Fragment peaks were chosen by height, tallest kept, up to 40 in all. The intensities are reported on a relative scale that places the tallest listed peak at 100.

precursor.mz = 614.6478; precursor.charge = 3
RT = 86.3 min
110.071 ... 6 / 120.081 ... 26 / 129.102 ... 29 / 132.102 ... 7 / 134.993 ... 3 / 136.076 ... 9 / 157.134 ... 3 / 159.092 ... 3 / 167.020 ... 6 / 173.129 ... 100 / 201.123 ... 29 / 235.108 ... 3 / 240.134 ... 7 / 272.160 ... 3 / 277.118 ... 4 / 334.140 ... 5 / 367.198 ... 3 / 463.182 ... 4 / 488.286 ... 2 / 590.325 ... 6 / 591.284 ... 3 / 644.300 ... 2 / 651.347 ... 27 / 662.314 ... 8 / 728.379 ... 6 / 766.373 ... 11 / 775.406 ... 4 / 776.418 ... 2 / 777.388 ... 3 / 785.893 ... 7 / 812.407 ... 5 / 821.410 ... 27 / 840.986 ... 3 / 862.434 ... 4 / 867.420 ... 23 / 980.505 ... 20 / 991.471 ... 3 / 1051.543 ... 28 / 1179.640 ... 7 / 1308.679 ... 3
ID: SLADFEKALTDYRAEL
How sure: 99%
PTMs: none
Theoretical neutral mass: 1840.9207 Da
Precursor mass error: +0.5 ppm
Matched intensity: 80%
Bonds covered: 12 of 15
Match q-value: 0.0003
Source protein: 26S proteasome non-ATPase regulatory subunit 11 (PSMD11, O00231)
Protein positions: 298-313
Taxon: Homo sapiens
Observed mass: 1840.922 Da
Stretches of unproven order: S1-L2, R13-E15
Explained peaks: y1 +L (132.102) | y4 +RAE (488.286) | y5 +Y (651.347) | y6 +D (766.373) | y7 +T (867.420) | y8 +L (980.505) | y9 +A (1051.543) | y10 +K (1179.640) | y10^2 (590.325) | y11 +E (1308.679) | y12^2 +F (728.379) | y13^2 +D (785.893) | y14^2 +A (821.410) | b2 +SL (201.123) | b3 +A (272.160) | b8 (862.434) | y14-H2O^2 (812.407) | a2 (173.129) | int(FE) (277.118) | int(ADF) (334.140) | int(ADFE) (463.182) | imm. F (120.081) | imm. Y (136.076)

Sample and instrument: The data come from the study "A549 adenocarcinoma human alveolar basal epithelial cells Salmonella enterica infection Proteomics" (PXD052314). Species listed for the study: Escherichia coli and Homo sapiens. The study asks whether proteasome-derived peptides act as antimicrobial defense peptides and how proteasome composition changes during bacterial infection. A549 lung epithelial cells were infected with Salmonella enterica for 1 or 4 hours in triplicate and analysed by whole-cell shotgun proteomics, peptidomics of proteasome-derived peptides (MAPP) and proteasome pull-down proteomics. No enzymatic digestion preceded the measurement of these peptides. Acquisition: HCD on Orbitrap Exploris 480.